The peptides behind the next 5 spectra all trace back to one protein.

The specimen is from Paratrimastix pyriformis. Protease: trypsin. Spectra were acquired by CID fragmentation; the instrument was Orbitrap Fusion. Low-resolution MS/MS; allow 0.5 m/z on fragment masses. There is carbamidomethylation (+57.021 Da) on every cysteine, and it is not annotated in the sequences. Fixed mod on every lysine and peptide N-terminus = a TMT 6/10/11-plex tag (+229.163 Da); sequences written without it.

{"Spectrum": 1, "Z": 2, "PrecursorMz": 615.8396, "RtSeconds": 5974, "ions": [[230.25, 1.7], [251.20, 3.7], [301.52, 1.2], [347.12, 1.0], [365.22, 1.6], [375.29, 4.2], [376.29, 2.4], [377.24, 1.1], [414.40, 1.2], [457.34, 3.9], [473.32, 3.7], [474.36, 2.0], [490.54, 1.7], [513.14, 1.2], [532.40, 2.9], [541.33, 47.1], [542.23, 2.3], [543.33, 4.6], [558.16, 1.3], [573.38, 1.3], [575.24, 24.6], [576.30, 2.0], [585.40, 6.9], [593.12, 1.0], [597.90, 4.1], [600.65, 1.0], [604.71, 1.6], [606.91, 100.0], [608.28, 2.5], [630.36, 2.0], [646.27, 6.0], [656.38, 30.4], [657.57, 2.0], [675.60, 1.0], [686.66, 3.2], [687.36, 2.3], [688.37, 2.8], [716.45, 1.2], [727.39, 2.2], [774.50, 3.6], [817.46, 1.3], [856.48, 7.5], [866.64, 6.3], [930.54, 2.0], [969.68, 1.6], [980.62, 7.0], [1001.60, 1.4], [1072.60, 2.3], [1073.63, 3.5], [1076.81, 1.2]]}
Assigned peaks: [(251.20, "y2"), (575.24, "y5"), (646.27, "y6"), (774.50, "y7"), (457.34, "b3"), (585.40, "b4"), (656.38, "b5"), (866.64, "b7"), (980.62, "b8"), (856.48, "y8-17"), (606.91, "p-18^2+"), (576.30, "y5 13C"), (657.57, "b5 13C")]
Peptide: GAVQAPLNTM (confidence 99%)

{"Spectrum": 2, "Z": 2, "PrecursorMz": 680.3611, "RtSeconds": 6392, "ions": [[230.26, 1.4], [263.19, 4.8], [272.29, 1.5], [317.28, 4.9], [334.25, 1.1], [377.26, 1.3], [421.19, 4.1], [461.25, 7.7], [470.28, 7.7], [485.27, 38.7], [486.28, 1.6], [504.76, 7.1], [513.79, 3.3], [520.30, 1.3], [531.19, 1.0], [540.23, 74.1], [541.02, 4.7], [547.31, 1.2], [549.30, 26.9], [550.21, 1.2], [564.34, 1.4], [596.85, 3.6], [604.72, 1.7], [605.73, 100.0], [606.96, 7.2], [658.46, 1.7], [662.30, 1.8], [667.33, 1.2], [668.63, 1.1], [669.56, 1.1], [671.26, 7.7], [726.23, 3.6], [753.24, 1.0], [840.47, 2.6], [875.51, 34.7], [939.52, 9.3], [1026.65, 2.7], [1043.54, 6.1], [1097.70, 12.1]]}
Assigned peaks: [(263.19, "y2"), (334.25, "y3"), (421.19, "y4"), (520.30, "y5"), (875.51, "y10"), (1043.54, "y12"), (317.28, "b1"), (485.27, "b3"), (840.47, "b8"), (939.52, "b9"), (1026.65, "b10"), (1097.70, "b11"), (564.34, "b4-18"), (671.26, "p-18^2+"), (486.28, "b3 13C")]
Peptide: SPAPGGGSVSALM (confidence 99%)

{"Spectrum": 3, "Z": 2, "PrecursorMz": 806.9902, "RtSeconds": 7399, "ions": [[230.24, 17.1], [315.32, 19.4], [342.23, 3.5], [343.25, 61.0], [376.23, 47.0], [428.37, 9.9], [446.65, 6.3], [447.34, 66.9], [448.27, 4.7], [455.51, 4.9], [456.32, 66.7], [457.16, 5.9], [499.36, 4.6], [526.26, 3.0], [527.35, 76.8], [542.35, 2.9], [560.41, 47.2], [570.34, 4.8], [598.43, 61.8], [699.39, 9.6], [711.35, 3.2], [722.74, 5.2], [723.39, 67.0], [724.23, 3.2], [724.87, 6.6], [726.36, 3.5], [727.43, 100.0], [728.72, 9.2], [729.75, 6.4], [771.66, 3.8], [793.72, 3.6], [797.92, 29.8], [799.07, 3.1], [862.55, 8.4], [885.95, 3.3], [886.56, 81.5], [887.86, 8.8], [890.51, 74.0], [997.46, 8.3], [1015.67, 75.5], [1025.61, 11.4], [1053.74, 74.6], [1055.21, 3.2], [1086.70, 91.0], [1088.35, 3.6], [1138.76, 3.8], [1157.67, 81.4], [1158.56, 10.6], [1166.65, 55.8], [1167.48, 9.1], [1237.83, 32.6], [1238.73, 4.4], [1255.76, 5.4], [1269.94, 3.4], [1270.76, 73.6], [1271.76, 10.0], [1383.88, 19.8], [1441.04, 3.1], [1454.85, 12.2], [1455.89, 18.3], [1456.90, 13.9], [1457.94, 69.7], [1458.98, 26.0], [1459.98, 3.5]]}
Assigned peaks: [(376.23, "y1"), (447.34, "y2"), (560.41, "y3"), (723.39, "y4"), (886.56, "y5"), (1015.67, "y6"), (1086.70, "y7"), (1157.67, "y8"), (1270.76, "y9"), (343.25, "b1"), (456.32, "b2"), (527.35, "b3"), (598.43, "b4"), (727.43, "b5"), (890.51, "b6"), (1053.74, "b7"), (1166.65, "b8"), (1237.83, "b9"), (542.35, "y3-18"), (315.32, "a1"), (428.37, "a2"), (499.36, "a3"), (699.39, "a5"), (862.55, "a6"), (1025.61, "a7"), (1138.76, "a8"), (797.92, "p-18^2+"), (448.27, "y2 13C"), (457.16, "b2 13C"), (724.23, "y4 13C"), (1158.56, "y8 13C"), (1167.48, "b8 13C"), (1238.73, "b9 13C"), (1271.76, "y9 13C")]
Peptide: LLAAEYYIAK (confidence 99%)

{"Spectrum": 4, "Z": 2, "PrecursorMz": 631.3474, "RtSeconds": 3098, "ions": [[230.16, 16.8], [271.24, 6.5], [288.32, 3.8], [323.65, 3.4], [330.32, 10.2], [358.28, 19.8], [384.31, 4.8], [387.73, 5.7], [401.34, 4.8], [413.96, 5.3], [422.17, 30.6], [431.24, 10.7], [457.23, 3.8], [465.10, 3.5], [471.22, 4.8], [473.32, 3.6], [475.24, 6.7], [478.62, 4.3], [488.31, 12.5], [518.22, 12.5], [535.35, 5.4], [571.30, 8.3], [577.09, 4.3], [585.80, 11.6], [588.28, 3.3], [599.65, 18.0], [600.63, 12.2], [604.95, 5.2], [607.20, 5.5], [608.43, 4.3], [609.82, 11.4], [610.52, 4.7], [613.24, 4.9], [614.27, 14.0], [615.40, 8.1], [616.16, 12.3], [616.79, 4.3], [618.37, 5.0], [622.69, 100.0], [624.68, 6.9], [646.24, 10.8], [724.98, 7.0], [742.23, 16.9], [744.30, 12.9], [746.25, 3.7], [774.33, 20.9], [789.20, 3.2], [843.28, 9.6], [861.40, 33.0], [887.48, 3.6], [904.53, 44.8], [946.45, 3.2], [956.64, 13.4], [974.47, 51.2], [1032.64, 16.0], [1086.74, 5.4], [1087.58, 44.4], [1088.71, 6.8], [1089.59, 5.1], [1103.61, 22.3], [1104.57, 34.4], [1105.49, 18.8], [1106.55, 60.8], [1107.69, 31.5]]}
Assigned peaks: [(288.32, "y2"), (401.34, "y3"), (488.31, "y4"), (744.30, "y6"), (904.53, "y7"), (358.28, "b1"), (518.22, "b2"), (646.24, "b3"), (774.33, "b4"), (861.40, "b5"), (974.47, "b6"), (1087.58, "b7"), (271.24, "y2-17"), (384.31, "y3-17"), (471.22, "y4-17"), (887.48, "y7-17"), (843.28, "b5-18"), (330.32, "a1"), (618.37, "a3"), (946.45, "a6"), (622.69, "p-18^2+"), (1088.71, "b7 13C")]
Peptide: QCQQSLLR (confidence 99%)

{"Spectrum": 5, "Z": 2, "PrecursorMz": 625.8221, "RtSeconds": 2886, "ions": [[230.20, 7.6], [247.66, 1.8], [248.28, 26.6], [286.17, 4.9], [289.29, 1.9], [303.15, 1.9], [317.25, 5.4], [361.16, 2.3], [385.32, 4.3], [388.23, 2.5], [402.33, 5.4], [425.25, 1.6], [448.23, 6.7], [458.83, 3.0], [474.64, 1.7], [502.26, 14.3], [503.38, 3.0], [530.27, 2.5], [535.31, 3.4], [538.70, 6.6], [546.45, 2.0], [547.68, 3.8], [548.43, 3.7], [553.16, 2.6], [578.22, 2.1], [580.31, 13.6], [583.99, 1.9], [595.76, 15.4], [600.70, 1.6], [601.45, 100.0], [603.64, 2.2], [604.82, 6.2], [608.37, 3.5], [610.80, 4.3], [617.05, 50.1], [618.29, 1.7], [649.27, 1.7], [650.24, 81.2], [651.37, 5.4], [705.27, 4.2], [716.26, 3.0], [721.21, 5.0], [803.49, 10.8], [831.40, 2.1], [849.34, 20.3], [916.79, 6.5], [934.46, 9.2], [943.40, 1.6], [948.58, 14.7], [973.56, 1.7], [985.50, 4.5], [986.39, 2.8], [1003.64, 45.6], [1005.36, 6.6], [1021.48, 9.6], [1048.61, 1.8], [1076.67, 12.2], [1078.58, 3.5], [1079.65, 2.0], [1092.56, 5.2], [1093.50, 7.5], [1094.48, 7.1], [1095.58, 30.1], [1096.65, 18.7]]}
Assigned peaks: [(303.15, "y3"), (530.27, "y5"), (601.45, "y6"), (716.26, "y7"), (803.49, "y8"), (934.46, "y9"), (317.25, "b1"), (448.23, "b2"), (535.31, "b3"), (650.24, "b4"), (721.21, "b5"), (849.34, "b6"), (948.58, "b7"), (1005.36, "b8"), (1076.67, "b9"), (286.17, "y3-17"), (385.32, "y4-17"), (831.40, "b6-18"), (617.05, "p-18^2+"), (651.37, "b4 13C")]
Peptide: SMSDAQVGAR (confidence 99%)

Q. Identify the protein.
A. Formimidoyltransferase-cyclodeaminase (PAPYR_10839, A0ABQ8U6W1).

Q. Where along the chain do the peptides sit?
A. LLAAEYYIAK (279-288), SPAPGGGSVSALM (348-360), QCQQSLLR (397-404), GAVQAPLNTM (438-447), SMSDAQVGAR (468-477).

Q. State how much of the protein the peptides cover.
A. They cover 51 of 540 residues (9%).